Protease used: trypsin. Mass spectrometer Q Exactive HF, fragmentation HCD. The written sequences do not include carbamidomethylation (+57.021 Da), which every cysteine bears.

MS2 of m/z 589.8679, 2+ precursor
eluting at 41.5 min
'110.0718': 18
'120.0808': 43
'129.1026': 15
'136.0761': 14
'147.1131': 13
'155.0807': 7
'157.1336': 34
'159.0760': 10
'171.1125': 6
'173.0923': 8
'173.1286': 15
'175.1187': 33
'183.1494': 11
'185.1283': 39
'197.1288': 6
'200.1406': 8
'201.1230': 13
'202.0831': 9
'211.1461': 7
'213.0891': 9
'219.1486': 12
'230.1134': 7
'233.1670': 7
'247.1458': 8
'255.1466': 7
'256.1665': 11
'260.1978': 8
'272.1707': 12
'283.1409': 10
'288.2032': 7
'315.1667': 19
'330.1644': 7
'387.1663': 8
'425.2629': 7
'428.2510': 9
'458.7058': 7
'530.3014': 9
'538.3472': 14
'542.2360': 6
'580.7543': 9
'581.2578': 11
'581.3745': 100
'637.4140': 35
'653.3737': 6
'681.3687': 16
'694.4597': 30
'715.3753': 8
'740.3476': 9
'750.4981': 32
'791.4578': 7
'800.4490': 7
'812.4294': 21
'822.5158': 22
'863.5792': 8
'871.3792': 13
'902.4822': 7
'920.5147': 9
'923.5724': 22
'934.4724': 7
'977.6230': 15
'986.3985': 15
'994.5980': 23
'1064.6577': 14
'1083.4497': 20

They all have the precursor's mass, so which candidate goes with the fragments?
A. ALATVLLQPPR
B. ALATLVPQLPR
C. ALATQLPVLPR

ALATQLPVLPR, option C. Match counts for b and y ions: 7 for A, 7 for B and 9 for C.

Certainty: 0.99
Interpreted peaks: 581.3745 [y5], 185.1283 [b2], 157.1336 [a2], 175.1187 [y1], 694.4597 [y6], 994.5980 [y9], 822.5158 [y7], 923.5724 [y8], 272.1707 [y2], 256.1665 [b3], 255.1466 [y2-NH3]